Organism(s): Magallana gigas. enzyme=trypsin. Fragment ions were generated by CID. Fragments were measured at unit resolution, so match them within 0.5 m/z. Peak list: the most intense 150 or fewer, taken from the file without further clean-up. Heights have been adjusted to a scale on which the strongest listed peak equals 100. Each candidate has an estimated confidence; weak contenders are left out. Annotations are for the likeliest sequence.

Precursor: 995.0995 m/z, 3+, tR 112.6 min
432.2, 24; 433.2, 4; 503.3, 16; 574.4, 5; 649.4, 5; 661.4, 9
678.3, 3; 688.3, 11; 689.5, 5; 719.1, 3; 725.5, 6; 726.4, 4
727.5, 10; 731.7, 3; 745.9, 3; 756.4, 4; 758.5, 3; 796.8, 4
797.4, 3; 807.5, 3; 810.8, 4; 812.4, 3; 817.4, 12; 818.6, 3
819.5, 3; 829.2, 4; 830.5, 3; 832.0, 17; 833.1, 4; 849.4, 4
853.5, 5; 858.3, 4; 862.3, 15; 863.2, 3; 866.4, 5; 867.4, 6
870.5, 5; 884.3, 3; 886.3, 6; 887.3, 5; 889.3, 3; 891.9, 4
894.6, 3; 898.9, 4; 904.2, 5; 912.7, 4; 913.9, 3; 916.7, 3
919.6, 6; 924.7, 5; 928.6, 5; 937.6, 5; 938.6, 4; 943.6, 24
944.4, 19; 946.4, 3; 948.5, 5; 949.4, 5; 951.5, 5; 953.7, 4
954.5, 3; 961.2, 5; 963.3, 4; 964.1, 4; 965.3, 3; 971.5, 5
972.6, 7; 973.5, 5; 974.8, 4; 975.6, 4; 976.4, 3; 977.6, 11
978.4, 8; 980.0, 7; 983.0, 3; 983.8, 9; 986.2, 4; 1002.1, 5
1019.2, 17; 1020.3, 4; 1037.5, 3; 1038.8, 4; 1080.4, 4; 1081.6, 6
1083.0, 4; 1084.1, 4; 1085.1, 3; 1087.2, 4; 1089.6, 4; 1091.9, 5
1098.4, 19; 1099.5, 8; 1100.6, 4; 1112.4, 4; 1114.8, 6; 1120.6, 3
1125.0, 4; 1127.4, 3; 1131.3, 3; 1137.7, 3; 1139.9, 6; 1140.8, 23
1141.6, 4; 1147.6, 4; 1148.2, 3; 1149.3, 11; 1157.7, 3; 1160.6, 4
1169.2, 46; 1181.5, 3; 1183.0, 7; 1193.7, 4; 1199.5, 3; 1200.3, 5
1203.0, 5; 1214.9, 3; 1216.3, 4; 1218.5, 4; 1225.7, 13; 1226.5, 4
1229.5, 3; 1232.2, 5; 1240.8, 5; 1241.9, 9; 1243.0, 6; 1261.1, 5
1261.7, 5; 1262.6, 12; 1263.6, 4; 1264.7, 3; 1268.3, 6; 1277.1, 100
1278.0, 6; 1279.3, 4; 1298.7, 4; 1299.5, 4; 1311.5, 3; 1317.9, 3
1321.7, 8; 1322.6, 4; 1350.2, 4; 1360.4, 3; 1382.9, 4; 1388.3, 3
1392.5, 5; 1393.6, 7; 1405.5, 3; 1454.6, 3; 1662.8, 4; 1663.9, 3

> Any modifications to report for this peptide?
Yes. To be listed: propionamide on C17 and carbamidomethylation on C26.

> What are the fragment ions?
* 432.2 = y3+ +PC(+57.02)R
* 503.3 = y4+ +A
* 688.3 = y6+ +GQ
* 817.4 = y7+ +E
* 1147.6 = y10+ +QAM
* 1321.7 = y11+ +C(+71.04)
* 661.4 = y11++
* 862.3 = y15++
* 943.6 = y16++ +Y
* 756.4 = b8+
* 870.5 = b9+ +N
* 1098.4 = b11+ +EV
* 1392.5 = b13+ +YM
* 1662.8 = b16+ +GNV
* 832.0 = b16++
* 433.2 = y3+ M+1
* 689.5 = y6+ M+1
* 1099.5 = b11+ M+1
* 1322.6 = y11+ M+1
* 1663.9 = b16+ M+1

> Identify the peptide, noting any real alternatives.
{"AGIQGDDVNEVYMGNVC(+71.04)QAMEGQAPC(+57.02)R": "strong, 90%"}